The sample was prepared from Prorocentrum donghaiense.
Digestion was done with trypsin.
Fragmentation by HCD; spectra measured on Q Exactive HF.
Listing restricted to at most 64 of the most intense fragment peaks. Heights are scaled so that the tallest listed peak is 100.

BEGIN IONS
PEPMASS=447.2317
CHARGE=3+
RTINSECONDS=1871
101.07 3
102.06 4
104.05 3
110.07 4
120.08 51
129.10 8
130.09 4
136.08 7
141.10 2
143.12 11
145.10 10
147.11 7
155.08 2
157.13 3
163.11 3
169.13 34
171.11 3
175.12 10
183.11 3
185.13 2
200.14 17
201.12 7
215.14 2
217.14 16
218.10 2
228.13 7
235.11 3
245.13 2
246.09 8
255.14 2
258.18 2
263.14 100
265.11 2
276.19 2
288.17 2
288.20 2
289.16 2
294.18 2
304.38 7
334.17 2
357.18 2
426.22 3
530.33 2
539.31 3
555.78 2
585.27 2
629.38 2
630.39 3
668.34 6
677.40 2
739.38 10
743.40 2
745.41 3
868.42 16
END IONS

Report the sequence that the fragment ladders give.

The uncharged mass of the precursor at m/z 447.2317 (3+) is 1338.673 Da.

The y ladder begins at 19.018 (water plus a proton) and is read from the C-terminus:
y1 175.12: +156.10 = R
y2 289.16: +114.04 = N
y3 426.22: +137.06 = H
y4 539.31: +113.09 = L/I
y5 668.34: +129.03 = E
y6 739.38: +71.04 = A
y7 868.42: +129.04 = E
Remaining mass between the last y ion and MH+: 471.26 = a gap (residues unknown)

Partial sequence: [471.26]EAELHNR. L = Leu or Ile.

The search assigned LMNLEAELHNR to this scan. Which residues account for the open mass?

- LMNL: calculated 471.252, observed 471.26
Total: 1338.671 Da calculated, 1338.673 Da from the precursor.

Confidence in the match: 0.99
What each peak is: 217.14 (a2), 868.42 (y7), 739.38 (y6), 175.12 (y1), 668.34 (y5), 110.07 (imm H), 102.06 (imm E), 104.05 (imm M), 539.31 (y4), 426.22 (y3), 289.16 (y2), 245.13 (b2)